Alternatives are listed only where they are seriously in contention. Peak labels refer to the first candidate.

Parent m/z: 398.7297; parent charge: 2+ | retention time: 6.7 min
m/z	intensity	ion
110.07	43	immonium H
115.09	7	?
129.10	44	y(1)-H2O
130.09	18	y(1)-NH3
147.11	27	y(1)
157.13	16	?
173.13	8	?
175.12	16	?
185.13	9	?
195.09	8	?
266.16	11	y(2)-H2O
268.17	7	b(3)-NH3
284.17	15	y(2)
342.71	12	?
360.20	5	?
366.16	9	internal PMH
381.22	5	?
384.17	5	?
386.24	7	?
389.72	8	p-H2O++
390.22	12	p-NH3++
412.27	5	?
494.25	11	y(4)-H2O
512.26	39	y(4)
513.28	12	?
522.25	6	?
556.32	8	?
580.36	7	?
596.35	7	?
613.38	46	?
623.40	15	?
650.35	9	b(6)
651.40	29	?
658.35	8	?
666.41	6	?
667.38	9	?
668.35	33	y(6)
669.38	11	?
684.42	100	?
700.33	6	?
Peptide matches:
1. KGVPMHK: high, 99%
Mods: none; Intensity explained: 44%; Cleavages seen: 4 of 6; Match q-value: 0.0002; Source protein: Small ribosomal subunit protein uS7 (rpsG, B2UMU3); Location: 113-119; Organism: Akkermansia muciniphila; Precursor neutral mass: 795.445 Da

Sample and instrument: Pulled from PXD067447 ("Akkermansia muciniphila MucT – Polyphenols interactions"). The sample material stems from Akkermansia muciniphila ATCC BAA-835. Conditions of this sample: strain: MucT (ATCC BAA-835); material: cells; medium: basal medium; treatment: vehicle control; time: 12 h. The digesting enzyme was trypsin. Instrument = Orbitrap Exploris 480; fragmentation = HCD.